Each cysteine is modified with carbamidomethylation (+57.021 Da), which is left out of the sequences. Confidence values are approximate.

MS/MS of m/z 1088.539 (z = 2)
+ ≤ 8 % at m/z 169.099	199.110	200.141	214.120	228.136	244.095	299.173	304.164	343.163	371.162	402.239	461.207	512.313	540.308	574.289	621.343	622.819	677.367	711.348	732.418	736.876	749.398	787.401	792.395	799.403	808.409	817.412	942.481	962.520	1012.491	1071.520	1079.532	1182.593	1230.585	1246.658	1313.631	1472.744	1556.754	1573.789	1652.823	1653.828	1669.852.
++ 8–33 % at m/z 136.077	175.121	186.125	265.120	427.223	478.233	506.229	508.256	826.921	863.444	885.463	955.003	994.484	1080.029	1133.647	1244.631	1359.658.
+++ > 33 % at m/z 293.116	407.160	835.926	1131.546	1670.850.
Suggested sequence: YENVPTIDIHMNQIGFER
P(correct): 99%
Modifications: none | Molecular formula: C96H146N26O30S | Protein's organism: Homo sapiens | Stretches of unproven order: Y1-E2, G15-F16
Peak assignments: 136.077 immonium Y | 175.121 y1 | 186.125 internal NV-CO | 199.110 internal PT | 214.120 internal NV | 244.095 internal EN | 265.120 a2 | 293.116 b2 | 299.173 internal QIG | 304.164 y2 | 343.163 internal ENV | 407.160 b3 | 427.223 internal PTID | 478.233 a4 | 506.229 b4 | 508.256 y4 | 540.308 internal PTIDI | 621.343 y5 | 622.819 y10++ | 677.367 internal PTIDIH | 736.876 y12++ | 749.398 y6 | 787.401 y13++ | 799.403 b7-H2O | 817.412 b7 | 826.921 y14-H2O++ | 835.926 y14++ | 863.444 y7 | 885.463 y15++ | 942.481 y16++ | 994.484 y8 | 1079.532 prec-H2O++ | 1080.029 prec-NH3++ | 1131.546 y9 | 1182.593 b10 | 1244.631 y10 | 1313.631 b11 | 1359.658 y11 | 1472.744 y12 | 1556.754 y13-NH3 | 1573.789 y13 | 1652.823 y14-H2O | 1653.828 y14-NH3 | 1670.850 y14

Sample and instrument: The analysed material came from Homo sapiens. Fragmented using HCD.